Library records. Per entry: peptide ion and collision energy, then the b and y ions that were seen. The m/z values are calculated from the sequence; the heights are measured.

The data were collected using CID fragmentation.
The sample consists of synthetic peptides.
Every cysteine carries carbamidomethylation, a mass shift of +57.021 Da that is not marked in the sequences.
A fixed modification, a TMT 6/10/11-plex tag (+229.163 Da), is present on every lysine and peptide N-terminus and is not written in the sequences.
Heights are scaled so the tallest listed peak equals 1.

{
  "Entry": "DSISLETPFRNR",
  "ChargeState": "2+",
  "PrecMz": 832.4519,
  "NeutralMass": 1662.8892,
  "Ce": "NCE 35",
  "mzs": [289.1619,345.1971,395.7196,432.2292,516.7829,545.3132,632.3453,660.3569,688.3746,689.3842,745.4293,790.4318,874.4719,919.4744,975.5196,1032.5585,1119.5906,1319.7067,1375.7419,1489.7848],
  "intensities": [0.01,0.09,0.01,0.03,0.02,0.10,0.04,1.00,0.02,0.04,0.19,0.12,0.18,0.01,0.05,0.01,0.11,0.05,0.01,0.05],
  "ion": ["y2","b1","y6++","b2","y8++","b3","b4","y11++","b10++","y5","b5","y6","b6","y7","b7","y8","y9","y11","b10","b11"]
}

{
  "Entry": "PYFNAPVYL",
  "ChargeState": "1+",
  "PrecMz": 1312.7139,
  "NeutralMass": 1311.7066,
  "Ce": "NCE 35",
  "mzs": [490.2863,637.3547,751.3976,822.4348,823.4349,919.4875,1018.5559,1181.6193],
  "intensities": [0.09,0.16,0.67,1.00,0.06,0.07,0.39,0.57],
  "ion": ["b2","b3","b4","b5","y7","b6","b7","b8"]
}

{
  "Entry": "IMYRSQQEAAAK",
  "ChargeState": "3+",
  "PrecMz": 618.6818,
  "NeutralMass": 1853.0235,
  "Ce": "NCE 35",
  "mzs": [343.2543,376.2757,397.2332,423.7478,440.7492,447.3128,474.2948,487.7770,504.7785,518.3500,531.2931,568.8078,589.3871,609.3436,633.3291,637.3581,668.8477,690.8753,704.3662,718.4297,739.8848,756.3955,846.4882,880.4912,974.5468,1008.5498,1061.5789,1265.6510,1407.7252,1478.7623],
  "intensities": [0.21,0.37,0.16,0.05,0.05,0.50,0.18,0.05,0.08,0.55,0.03,0.16,0.79,0.13,0.74,0.18,0.39,0.16,0.18,0.24,0.13,1.00,0.11,0.03,0.05,0.03,0.08,0.03,0.03,0.03],
  "ion": ["b1","y1","b4++","y6++","b5++","y2","b2","y7++","b6++","y3","y8++","b7++","y4","y9++","b8++","b3","b9++","y10++","b10++","y5","b11++","y11++","y6","b5","y7","b6","y8","b8","b10","b11"]
}

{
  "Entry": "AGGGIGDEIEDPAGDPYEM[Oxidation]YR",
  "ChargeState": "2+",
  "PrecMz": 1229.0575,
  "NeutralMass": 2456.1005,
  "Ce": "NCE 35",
  "mzs": [415.2502,472.2717,485.2177,585.3558,642.3773,757.4042,874.3763,886.4468,999.5308,1046.4248,1128.5735,1214.5146,1243.6003,1329.5416,1411.6903,1458.5842,1468.7117,1571.6682,1583.7386,1700.7108,1972.8973],
  "intensities": [0.01,0.02,0.01,0.04,0.02,0.28,0.63,0.10,0.06,0.02,0.13,0.28,1.00,0.04,0.03,0.02,0.01,0.02,0.66,0.04,0.01],
  "ion": ["b3","b4","y3","b5","b6","b7","y6","b8","b9","y8","b10","y10","b11","y11","b13","y12","b14","y13","b15","y14","b18"]
}